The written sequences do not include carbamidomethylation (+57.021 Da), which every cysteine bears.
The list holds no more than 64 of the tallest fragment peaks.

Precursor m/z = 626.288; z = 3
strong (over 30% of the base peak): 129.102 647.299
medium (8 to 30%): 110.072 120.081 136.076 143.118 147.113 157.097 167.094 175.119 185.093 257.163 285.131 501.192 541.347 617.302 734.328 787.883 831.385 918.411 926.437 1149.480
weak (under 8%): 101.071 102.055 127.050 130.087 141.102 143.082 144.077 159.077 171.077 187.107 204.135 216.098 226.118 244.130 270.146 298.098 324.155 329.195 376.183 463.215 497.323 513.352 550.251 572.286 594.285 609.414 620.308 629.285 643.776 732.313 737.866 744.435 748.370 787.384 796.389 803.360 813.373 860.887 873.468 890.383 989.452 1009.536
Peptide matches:
1) GVSTVFHCASPSPSSNDK - very high, 99%
Modified residues: only the fixed ones | Molecular formula: C78H121N23O29S | Backbone bonds with an ion: 13 of 17 | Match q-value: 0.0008 | Precursor neutral mass: 1875.842 Da | Order taken from the database: G1-V2, T4-F6, N16-D17
Peak annotations: 147.113 [y1+ +K], 376.183 [y3+ +ND], 463.215 [y4+ +S], 550.251 [y5+ +S], 647.299 [y6+ +P], 324.155 [y6++], 734.328 [y7+ +S], 831.385 [y8+ +P], 918.411 [y9+ +S], 989.452 [y10+ +A], 1149.480 [y11+ +C], 643.776 [y12++ +H], 860.887 [y16++], 157.097 [b2+ +GV], 244.130 [b3+ +S], 130.087 [y1-NH3+], 629.285 [y6-H2O+], 813.373 [y8-H2O+], 226.118 [b3-H2O+], 129.102 [a2+], 159.077 [int. AS], 185.093 [int. SP], 187.107 [int. VS], 298.098 [int. HC], 501.192 [int. PSSND], 110.072 [immonium H], 120.081 [immonium F]

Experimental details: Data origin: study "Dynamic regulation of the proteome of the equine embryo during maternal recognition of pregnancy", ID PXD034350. The biological source of the sample is Equus caballus. Sample details: material: embryo (conceptus). The proteins underwent trypsin digestion. These are HCD spectra acquired on Q Exactive HF.